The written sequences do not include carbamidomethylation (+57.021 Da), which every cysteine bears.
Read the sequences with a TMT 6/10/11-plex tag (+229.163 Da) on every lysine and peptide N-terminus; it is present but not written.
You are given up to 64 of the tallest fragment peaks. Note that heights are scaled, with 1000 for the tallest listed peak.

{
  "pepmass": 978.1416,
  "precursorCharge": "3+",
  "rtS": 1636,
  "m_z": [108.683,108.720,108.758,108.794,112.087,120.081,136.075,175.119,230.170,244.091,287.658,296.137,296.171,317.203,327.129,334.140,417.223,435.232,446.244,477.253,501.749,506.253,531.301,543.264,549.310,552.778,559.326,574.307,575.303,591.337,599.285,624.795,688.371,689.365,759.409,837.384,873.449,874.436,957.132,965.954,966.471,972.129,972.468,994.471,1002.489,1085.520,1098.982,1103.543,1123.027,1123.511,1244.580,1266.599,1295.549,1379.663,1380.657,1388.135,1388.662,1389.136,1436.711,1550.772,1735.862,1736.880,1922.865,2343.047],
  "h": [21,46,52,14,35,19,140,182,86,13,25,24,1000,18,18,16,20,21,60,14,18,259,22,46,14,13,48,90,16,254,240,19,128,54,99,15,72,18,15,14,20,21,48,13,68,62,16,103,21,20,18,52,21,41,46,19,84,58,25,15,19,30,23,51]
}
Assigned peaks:
  175.119 y1
  591.337 y4
  296.171 y4++
  506.253 y8++
  599.285 y10++
  965.954 y17++
  1123.027 y20++
  317.203 b1
  446.244 b2
  559.326 b3
  688.371 b4
  759.409 b5
  873.449 b6
  1002.489 b7
  1103.543 b8
  1266.599 b9
  1436.711 b11
  1735.862 b14
  477.253 y3-NH3
  574.307 y4-NH3
  287.658 y4-NH3++
  994.471 y8-NH3
  1295.549 y11-NH3
  1085.520 b8-H2O
  972.129 precursor-H2O+++
  972.468 precursor-NH3+++
  244.091 int. NE
  334.140 int. ADF
  417.223 int. PYR
  112.087 immonium R-NH3
  120.081 immonium F
  136.075 immonium Y
  230.170 whole tag
  1736.880 b14 iso1
Sequence: SELEANETYLGLADADFASDPYRR
Conf.: 0.99
Close rivals: none found
Calculated mass: 2931.4089 Da
Organism: Qipengyuania flava
Residues the ladder does not order: L10-G11, L12-D14, A15-D16, F17-D20, P21-R23

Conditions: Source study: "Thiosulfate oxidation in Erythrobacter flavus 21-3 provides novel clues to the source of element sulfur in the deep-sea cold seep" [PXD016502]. Sample species: Qipengyuania flava. The study asks how the cold-seep bacterium Erythrobacter flavus 21-3, which lacks the Sox complex, oxidises thiosulfate and makes zero-valent sulfur. TMT proteomics compared cells grown in 2216E medium with or without 40 mM thiosulfate, harvested at 18 h and 36 h, in three biological replicates. Candidate genes were then tested with knockout mutants. Sample conditions: strain: 21-3; genome: CP032228; material: cells; genotype: wild type; medium: 2216E marine broth in artificial seawater. Enzymatic digestion was performed using trypsin. The mass spectrometer used was Q Exactive Plus, with HCD as the fragmentation method.